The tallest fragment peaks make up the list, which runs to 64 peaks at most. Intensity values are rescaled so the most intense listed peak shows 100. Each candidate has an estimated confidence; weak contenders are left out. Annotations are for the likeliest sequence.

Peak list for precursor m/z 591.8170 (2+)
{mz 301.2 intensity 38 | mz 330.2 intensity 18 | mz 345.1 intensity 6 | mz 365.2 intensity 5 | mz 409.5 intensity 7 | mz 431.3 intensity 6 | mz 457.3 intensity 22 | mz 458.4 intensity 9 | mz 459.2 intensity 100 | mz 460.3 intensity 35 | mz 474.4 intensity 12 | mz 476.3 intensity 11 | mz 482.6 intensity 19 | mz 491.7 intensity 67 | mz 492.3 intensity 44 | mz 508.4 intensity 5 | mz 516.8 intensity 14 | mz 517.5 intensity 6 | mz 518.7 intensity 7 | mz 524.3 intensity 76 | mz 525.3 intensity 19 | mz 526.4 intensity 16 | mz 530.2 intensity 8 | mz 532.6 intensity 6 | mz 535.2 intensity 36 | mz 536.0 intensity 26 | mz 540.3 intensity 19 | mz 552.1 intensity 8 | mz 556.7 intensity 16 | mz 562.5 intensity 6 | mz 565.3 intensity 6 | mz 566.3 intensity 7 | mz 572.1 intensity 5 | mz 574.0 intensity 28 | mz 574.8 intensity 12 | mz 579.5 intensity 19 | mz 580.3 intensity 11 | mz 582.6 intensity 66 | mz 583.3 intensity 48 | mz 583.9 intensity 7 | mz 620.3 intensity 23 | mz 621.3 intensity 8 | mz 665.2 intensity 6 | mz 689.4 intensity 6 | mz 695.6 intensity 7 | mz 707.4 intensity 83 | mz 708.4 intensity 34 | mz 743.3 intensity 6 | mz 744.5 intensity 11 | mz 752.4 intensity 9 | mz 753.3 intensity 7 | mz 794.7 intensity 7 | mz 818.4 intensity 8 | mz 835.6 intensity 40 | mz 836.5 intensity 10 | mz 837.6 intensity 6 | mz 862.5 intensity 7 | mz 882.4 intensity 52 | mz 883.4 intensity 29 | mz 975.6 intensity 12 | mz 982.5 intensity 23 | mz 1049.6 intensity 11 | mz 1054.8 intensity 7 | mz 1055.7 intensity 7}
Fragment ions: 459.2 b4-NH3 | 707.4 y6 | 491.7 y8++ | 582.6 precursor-H2O++ | 882.4 b7 | 835.6 y7 | 301.2 y3 | 535.2 y9++ | 460.3 b4-NH3 iso1 | 708.4 y6 iso1 | 883.4 b7 iso1 | 982.5 y8 | 620.3 y5 | 457.3 y4 | 330.2 b3-H2O | 476.3 b4 | 836.5 y7 iso1 | 458.4 y4 iso1 | 818.4 y7-NH3 | 621.3 y5 iso1 | 689.4 y6-H2O
Sequence: LSFQSYRPGK
Match confidence: confident
Modifications: none
Molecular formula: C54H83N15O15
Calculated mass: 1181.6193 Da
Error: +0.1 ppm
Share of listed intensity explained: 55%
Bond coverage: 7 of 9
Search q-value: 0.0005
Observed mass: 1181.619 Da
Stretches of unproven order: P8-K10

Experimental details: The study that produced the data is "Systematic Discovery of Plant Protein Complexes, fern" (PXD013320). organism=Ceratopteris richardii. Proteolysis was carried out with trypsin. MS used: Orbitrap Fusion. Low-resolution MS/MS; allow 0.5 m/z on fragment masses.